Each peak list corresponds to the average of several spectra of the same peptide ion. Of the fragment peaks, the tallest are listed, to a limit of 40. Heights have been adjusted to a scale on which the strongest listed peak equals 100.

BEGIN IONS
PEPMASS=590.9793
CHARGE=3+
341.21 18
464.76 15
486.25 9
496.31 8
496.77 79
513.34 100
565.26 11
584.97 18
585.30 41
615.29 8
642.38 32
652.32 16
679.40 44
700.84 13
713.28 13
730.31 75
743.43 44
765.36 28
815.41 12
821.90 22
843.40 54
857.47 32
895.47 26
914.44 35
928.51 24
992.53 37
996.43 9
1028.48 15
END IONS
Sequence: KLEDEDIANTEPIKR (confidence 0.99)
Mods: none
Explained intensity: 72%
Backbone bonds with an ion: 11 of 14
Residues whose order the peaks leave open: P12-R15
Ions assigned: 464.76: y8(2+) | 486.25: b4 | 496.31: y4-NH3 | 513.34: y4 | 565.26: b10(2+) | 584.97: p-H2O(3+) | 585.30: p-NH3(3+) | 615.29: b5 | 642.38: y5 | 700.84: y12(2+) | 713.28: b6-NH3 | 730.31: b6 | 743.43: y6 | 765.36: y13(2+) | 815.41: a7 | 821.90: y14(2+) | 843.40: b7 | 857.47: y7 | 914.44: b8 | 928.51: y8 | 1028.48: b9

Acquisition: In terms of species, the sample is from Zea mays. The peptide ions were fragmented by CID.